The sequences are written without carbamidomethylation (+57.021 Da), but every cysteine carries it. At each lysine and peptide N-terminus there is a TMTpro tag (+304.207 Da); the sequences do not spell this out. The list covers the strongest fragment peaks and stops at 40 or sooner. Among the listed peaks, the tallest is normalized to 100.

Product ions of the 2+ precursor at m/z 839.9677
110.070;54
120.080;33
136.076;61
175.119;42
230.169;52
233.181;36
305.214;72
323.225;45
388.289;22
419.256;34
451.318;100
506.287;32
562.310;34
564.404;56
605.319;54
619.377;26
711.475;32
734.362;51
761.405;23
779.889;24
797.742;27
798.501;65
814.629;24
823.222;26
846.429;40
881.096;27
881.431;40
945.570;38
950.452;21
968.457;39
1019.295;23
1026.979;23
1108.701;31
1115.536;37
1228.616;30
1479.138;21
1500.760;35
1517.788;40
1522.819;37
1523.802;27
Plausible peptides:
- NGEEFSFLK (very strong)
Modifications: only the fixed ones; Formula: C65[13C]14H121N13[15N]4O22; Calculated mass: 1677.9223 Da; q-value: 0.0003; Source protein: Neuroserpin (SERPINI1, Q99574); Location: 83-91; Protein's organism: Homo sapiens; Order not shown by the fragments: G2-E3
Peak annotations: 451.318 y1; 305.214 intact tag; 798.501 y4; 564.404 y2; 605.319 b3; 734.362 b4; 881.431 b5; 968.457 b6; 945.570 y5; 1115.536 b7; 419.256 b1; 120.080 imm. F; 711.475 y3; 1228.616 b8; 950.452 b6-H2O

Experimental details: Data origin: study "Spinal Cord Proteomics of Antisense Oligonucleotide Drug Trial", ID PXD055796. The analysed material came from Homo sapiens. Sample conditions: run type: fraction series; material: spinal cord tissue; extract: high-pH reversed-phase peptide fraction; fraction: 87. The peptides result from digestion with trypsin. For these measurements the instrument was Orbitrap Astral and fragmentation was done by HCD.